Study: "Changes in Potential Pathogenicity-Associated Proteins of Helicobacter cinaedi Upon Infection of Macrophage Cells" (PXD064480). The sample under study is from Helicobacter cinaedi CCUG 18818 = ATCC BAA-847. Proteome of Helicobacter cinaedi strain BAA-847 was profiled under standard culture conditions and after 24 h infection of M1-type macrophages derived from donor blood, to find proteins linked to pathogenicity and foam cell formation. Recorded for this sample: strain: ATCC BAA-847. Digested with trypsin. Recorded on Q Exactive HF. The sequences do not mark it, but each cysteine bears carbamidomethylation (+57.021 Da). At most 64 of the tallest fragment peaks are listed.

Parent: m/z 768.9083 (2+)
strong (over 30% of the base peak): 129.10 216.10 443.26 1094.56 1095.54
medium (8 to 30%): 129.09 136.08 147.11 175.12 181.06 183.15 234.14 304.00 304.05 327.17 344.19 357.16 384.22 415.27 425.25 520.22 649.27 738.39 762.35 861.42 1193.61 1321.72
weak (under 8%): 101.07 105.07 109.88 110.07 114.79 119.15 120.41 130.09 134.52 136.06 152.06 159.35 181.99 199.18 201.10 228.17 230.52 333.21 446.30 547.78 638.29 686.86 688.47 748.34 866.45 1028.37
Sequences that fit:
* SQKVPMQYEIVSK, 99%
Elemental formula: C68H113N17O21S
Monoisotopic mass: 1535.8018 Da
Bonds covered: 8 of 12
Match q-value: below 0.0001
Protein: YceI-like domain protein (HCBAA847_2166, A0AAI8MQV1)
Location: 127-139
Species: Helicobacter cinaedi
Observed mass: 1535.802 Da
Residues the ladder does not order: S1-Q2, P5-M6, Q7-E9
Ions assigned:
* 101.07 = immonium Q
* 129.10 = y1-H2O
* 130.09 = y1-NH3
* 136.08 = immonium Y
* 147.11 = y1
* 216.10 = b2
* 228.17 = internal KV
* 234.14 = y2
* 327.17 = b3-NH3
* 333.21 = y3
* 344.19 = b3
* 357.16 = internal PMQ
* 415.27 = a4
* 425.25 = b4-H2O
* 443.26 = b4
* 446.30 = y4
* 520.22 = internal PMQY
* 547.78 = y9²⁺
* 649.27 = internal PMQYE
* 686.86 = b12-H2O²⁺
* 762.35 = internal PMQYEI
* 866.45 = y7
* 1094.56 = y9
* 1193.61 = y10
* 1321.72 = y11